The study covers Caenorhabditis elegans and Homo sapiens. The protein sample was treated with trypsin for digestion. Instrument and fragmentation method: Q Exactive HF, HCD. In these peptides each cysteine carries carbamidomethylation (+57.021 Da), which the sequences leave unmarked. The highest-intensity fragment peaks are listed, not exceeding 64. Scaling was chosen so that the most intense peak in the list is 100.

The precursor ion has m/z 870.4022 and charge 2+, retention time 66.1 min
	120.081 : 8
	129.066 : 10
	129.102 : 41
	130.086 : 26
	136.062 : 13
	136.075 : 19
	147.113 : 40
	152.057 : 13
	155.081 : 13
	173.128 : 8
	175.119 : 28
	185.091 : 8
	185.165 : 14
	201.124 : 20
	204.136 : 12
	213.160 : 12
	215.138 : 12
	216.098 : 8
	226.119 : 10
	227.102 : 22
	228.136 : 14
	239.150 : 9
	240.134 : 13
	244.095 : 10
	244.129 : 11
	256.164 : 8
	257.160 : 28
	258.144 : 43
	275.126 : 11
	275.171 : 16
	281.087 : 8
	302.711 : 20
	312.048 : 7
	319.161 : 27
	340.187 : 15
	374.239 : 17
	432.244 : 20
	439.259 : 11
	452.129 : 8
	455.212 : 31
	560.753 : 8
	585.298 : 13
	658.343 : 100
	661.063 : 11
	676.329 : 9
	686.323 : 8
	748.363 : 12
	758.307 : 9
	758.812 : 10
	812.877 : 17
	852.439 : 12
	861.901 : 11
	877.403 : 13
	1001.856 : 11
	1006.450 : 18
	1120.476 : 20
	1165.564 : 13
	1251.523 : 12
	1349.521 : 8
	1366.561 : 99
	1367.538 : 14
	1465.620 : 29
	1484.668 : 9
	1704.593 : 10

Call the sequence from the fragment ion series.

A precursor at m/z 870.4022 with charge 2+ means a neutral mass of 1738.790 Da.

y series (read from the C-terminus; start 19.018, water plus a proton):
y1 147.113: +128.095 = K
y2 275.171: +128.058 = Q
y3 374.239: +99.068 = V
What remains between the final y ion and the whole peptide (MH+)? 1365.56 = a stretch of undetermined residues

From the N-terminus, the b series, with one proton (1.007) as its origin:
b(n) 585.298: +584.291 = a stretch of undetermined residues
b(n) 748.363: +163.065 = Y
b(n) 877.403: +129.040 = E
b(n) 1006.450: +129.047 = E
b(n) 1120.476: +114.026 = N
b(n) 1251.523: +131.047 = M
b(n) 1366.561: +115.038 = D
b(n) 1465.620: +99.059 = V
(MH+ - H2O) less the final b ion: 256.17 = possibly K + Q

Partial sequence: {584.291}YEENMDVQK.

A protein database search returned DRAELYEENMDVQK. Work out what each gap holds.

584.291: DRAEL, 584.292 by calculation
Its calculated mass is 1738.783 Da, and the precursor gives 1738.790.

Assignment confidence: 0.99
Peak assignments: 129.102 = y1-H2O+ | 130.086 = y1-NH3+ | 136.075 = imm Y | 147.113 = y1+ | 257.160 = y2-H2O+ | 258.144 = y2-NH3+ | 275.171 = y2+ | 374.239 = y3+ | 560.753 = b9++ | 585.298 = b5+ | 748.363 = b6+ | 812.877 = y13++ | 877.403 = b7+ | 1006.450 = b8+ | 1120.476 = b9+ | 1251.523 = b10+ | 1349.521 = b11-NH3+ | 1366.561 = b11+ | 1465.620 = b12+